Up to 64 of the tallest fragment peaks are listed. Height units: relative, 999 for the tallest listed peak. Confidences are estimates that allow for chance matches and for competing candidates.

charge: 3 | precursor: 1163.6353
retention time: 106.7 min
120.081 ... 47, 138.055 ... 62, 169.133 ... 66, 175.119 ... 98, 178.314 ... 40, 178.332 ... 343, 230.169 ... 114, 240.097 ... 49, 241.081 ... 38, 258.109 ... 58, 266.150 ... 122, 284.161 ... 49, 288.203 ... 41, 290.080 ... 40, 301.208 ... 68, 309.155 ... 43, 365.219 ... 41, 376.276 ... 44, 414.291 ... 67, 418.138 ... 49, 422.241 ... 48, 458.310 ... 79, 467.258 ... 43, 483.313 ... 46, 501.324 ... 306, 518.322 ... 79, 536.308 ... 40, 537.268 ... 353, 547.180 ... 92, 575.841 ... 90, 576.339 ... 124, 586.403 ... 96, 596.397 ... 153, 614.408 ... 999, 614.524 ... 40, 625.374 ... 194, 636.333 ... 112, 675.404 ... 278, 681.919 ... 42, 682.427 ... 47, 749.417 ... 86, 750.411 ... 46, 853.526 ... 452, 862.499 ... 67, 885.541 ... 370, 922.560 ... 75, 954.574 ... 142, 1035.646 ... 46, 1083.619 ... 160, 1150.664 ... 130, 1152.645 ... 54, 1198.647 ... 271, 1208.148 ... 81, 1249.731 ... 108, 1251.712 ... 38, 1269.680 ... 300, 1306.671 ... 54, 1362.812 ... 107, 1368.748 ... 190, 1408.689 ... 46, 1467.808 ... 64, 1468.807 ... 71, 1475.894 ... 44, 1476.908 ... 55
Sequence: (+229.16)-ALSIPPNIDVLLC(+57.02)EQEVVADETPAVQAVLR
Estimated confidence: 99%
Mods: a TMT 6/10/11-plex tag on the N-terminus and carbamidomethylation on C13 | Formula: C151[13C]4H259N38[15N]O49S | Matched intensity: 65% | Bond coverage: 20 of 29 | Protein match: ATP-binding cassette sub-family F member 1 (ABCF1, Q8NE71) | Position in protein: 353-382 | Species: Homo sapiens | Measured neutral mass: 3487.884 Da | Stretches of unproven order: P5-N7, C13-E16, P23-Q26, A27-V28
Fragment annotation:
120.081 ... 47 n/a, 138.055 ... 62 n/a, 169.133 ... 66 n/a, 175.119 ... 98 y1, 178.314 ... 40 n/a, 178.332 ... 343 n/a, 230.169 ... 114 cleaved tag, 240.097 ... 49 internal EQ-H2O, 241.081 ... 38 n/a, 258.109 ... 58 internal EQ, 266.150 ... 122 n/a, 284.161 ... 49 n/a, 288.203 ... 41 y2, 290.080 ... 40 internal C(+57.02)E, 301.208 ... 68 b1, 309.155 ... 43 internal PPN, 365.219 ... 41 n/a, 376.276 ... 44 n/a, 414.291 ... 67 b2, 418.138 ... 49 internal C(+57.02)EQ, 422.241 ... 48 internal IPPN, 458.310 ... 79 y4, 467.258 ... 43 internal PAVQA, 483.313 ... 46 b3-H2O, 501.324 ... 306 b3, 518.322 ... 79 n/a, 536.308 ... 40 n/a, 537.268 ... 353 internal PPNID, 547.180 ... 92 internal C(+57.02)EQE, 575.841 ... 90 n/a, 576.339 ... 124 n/a, 586.403 ... 96 n/a, 596.397 ... 153 b4-H2O, 614.408 ... 999 b4, 614.524 ... 40 n/a, 625.374 ... 194 n/a, 636.333 ... 112 internal PPNIDV, 675.404 ... 278 n/a, 681.919 ... 42 n/a, 682.427 ... 47 n/a, 749.417 ... 86 n/a, 750.411 ... 46 n/a, 853.526 ... 452 y8, 862.499 ... 67 n/a, 885.541 ... 370 n/a, 922.560 ... 75 b7, 954.574 ... 142 y9, 1035.646 ... 46 b8, 1083.619 ... 160 y10, 1150.664 ... 130 b9, 1152.645 ... 54 n/a, 1198.647 ... 271 y11, 1208.148 ... 81 n/a, 1249.731 ... 108 b10, 1251.712 ... 38 n/a, 1269.680 ... 300 y12, 1306.671 ... 54 n/a, 1362.812 ... 107 b11, 1368.748 ... 190 y13, 1408.689 ... 46 n/a, 1467.808 ... 64 y14, 1468.807 ... 71 y14 iso1, 1475.894 ... 44 b12, 1476.908 ... 55 b12 iso1

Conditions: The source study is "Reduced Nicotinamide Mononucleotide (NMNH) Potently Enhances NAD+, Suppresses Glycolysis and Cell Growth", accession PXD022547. Sample organism: Homo sapiens. Digestion enzyme: trypsin. Fragmentation by HCD; spectra measured on Orbitrap Fusion Lumos.